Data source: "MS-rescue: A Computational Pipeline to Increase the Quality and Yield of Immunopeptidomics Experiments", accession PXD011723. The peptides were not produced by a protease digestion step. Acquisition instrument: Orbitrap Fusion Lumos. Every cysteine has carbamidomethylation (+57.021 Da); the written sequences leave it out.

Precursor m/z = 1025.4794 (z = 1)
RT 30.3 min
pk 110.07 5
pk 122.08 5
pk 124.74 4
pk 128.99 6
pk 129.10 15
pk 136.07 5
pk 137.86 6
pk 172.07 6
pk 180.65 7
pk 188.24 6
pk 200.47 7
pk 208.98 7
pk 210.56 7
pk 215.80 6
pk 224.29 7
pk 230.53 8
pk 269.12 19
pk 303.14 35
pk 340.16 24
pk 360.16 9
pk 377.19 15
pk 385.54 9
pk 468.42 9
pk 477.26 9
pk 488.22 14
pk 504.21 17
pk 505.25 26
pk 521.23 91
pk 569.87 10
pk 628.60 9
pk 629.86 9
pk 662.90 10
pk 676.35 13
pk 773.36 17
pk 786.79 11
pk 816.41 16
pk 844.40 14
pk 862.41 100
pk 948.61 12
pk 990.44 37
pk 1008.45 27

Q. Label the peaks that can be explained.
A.
| m/z | ion |
|---|---|
| 521.23 | y5 |
| 862.41 | y8 +RGQ |
| 377.19 | b3 +YRG |
| 505.25 | b4 +Q |
| 773.36 | b7 +PGN |
| 844.40 | b8 +A |
| 504.21 | y5-NH3 |
| 488.22 | b4-NH3 |
| 477.26 | a4 |
| 816.41 | a8 |
| 1008.45 | parent-NH3 |
| 172.07 | internal GN |
| 269.12 | internal PGN |
| 340.16 | internal GQPG |
| 136.07 | immonium Y |

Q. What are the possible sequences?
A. YRGQPGNAY
Est. probability: 99%
Other contenders: none

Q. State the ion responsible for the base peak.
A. The peak at m/z 862.41 comes from y8, that is, the last 8 residues (RGQPGNAY), charge 1+.

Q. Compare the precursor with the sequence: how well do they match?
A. Theoretical m/z = 1025.4799, thus error = -0.5 ppm.

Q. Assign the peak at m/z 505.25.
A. m/z 505.25 is identified as b4, representing the first 4 residues (YRGQ), charge 1+.